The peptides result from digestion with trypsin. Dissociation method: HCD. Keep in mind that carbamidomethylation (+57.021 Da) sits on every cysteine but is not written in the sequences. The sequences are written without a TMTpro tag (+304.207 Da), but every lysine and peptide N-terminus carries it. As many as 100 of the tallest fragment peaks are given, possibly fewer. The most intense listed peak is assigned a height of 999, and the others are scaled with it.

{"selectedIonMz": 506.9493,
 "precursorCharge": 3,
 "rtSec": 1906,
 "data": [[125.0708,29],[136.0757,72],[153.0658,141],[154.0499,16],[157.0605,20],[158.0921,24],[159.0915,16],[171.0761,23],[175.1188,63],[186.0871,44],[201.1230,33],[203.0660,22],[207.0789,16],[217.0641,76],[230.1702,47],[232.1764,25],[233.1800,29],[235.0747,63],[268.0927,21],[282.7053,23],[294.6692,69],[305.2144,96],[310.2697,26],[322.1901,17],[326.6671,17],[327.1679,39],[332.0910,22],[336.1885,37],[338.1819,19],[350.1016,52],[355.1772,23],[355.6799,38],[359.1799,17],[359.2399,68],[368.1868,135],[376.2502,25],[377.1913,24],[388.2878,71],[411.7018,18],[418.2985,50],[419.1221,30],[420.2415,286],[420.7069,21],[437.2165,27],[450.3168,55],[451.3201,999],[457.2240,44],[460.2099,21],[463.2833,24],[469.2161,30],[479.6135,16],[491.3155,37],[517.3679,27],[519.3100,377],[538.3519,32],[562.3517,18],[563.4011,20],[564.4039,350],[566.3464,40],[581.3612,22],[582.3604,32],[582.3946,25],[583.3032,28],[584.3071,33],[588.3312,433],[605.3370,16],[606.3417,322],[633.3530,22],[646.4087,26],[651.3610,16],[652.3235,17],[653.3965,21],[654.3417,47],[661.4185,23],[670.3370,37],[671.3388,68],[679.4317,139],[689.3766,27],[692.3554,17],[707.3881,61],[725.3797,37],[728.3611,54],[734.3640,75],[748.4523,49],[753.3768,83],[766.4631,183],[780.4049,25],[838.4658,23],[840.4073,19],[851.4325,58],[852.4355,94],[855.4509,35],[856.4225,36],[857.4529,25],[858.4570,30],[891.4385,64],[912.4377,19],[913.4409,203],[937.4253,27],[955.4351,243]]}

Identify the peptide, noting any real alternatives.
DVSM(ox)SDLK (0.99)

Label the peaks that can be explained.
internal SD at 203.07; internal SM(ox)-CO at 207.08; internal SM(ox)-H2O at 217.06; internal SM(ox) at 235.07; y2++ at 282.71; tag ion at 305.21; internal M(ox)SD-H2O at 332.09; internal M(ox)SD at 350.10; b1+ at 420.24; y1+ at 451.32; a2+ at 491.32; b2+ at 519.31; y2+ at 564.40; b3-H2O+ at 588.33; b3+ at 606.34; y3-H2O+ at 661.42; y3+ at 679.43; b4-CH4SO+ at 689.38; a4+ at 725.38; y4-H2O+ at 748.45; b4+ at 753.38; y4+ at 766.46; b5+ at 840.41; b6-CH4SO+ at 891.44; b6-H2O+ at 937.43; b6+ at 955.44

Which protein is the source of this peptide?
Exocyst complex component 6B (Exoc6b, A6H5Z3), residues 195 to 202.

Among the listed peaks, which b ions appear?
b1, b2, b3, b4, b5 and b6.